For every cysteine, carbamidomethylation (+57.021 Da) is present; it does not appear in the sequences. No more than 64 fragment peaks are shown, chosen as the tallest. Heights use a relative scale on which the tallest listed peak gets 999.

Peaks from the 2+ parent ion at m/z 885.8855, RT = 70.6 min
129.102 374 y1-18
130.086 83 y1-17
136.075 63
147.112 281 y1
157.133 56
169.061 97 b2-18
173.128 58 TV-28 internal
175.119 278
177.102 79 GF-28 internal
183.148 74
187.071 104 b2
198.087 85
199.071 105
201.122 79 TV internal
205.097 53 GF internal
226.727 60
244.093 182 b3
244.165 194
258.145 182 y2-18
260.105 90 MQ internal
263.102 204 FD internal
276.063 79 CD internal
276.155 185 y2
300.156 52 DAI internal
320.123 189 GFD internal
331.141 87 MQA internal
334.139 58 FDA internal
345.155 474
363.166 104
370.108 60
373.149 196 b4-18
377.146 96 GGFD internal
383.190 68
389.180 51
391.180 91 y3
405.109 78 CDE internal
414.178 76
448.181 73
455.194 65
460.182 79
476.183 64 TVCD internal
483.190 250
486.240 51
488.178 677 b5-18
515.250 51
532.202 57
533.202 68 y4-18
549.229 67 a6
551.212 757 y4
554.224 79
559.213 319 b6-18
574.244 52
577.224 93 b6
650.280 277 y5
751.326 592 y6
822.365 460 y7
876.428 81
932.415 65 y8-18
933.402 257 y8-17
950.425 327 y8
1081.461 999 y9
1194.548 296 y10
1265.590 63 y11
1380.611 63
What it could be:
1. EGGFDAIMQATVCDEK | very strong, 99%
Modified residues: only the fixed ones; Theoretical neutral mass: 1769.7600 Da; Error: -2.0 ppm; Intensity explained: 76%; Bonds covered: 13 of 15; Source protein: Integrin beta-3 (ITGB3, P05106); Protein positions: 246-261; Taxon: Homo sapiens; Measured neutral mass: 1769.756 Da

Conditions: Species: Homo sapiens. Fragmentation mode: HCD.